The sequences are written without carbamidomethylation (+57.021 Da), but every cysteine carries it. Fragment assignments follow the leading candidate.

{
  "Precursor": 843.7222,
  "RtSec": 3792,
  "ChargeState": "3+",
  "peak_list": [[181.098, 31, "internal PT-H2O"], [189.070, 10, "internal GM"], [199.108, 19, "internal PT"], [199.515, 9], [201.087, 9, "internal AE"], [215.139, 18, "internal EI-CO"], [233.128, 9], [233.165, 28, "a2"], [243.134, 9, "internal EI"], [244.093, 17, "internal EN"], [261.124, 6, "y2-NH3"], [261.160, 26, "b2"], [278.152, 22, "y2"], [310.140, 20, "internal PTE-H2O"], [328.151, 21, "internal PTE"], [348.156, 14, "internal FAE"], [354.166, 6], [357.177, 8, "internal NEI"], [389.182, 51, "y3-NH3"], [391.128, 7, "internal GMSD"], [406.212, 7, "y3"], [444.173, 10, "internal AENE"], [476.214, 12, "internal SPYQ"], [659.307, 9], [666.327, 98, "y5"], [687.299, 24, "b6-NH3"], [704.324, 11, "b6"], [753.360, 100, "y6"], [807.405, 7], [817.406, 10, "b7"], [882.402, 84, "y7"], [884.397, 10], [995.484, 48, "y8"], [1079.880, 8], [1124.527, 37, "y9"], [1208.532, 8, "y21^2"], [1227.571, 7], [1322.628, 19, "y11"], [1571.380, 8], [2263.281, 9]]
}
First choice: IFAENEIGMSDPTEIESPYQMK (0.99)
Elemental formula: C110H169N25O39S2 | Calculated mass: 2528.1451 Da | Precursor mass error: -0.1 ppm | Backbone bonds with an ion: 12 of 21 | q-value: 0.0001 | Source protein: Titin (A0A5K4F423) | Protein positions: 3385-3406 | Organism: Schistosoma mansoni | Precursor neutral mass: 2528.145 Da

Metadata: Sample organism: Schistosoma mansoni. Experimental condition: material: esophageal fragment; time: adult, 45 days after mouse infection. Enzyme: trypsin.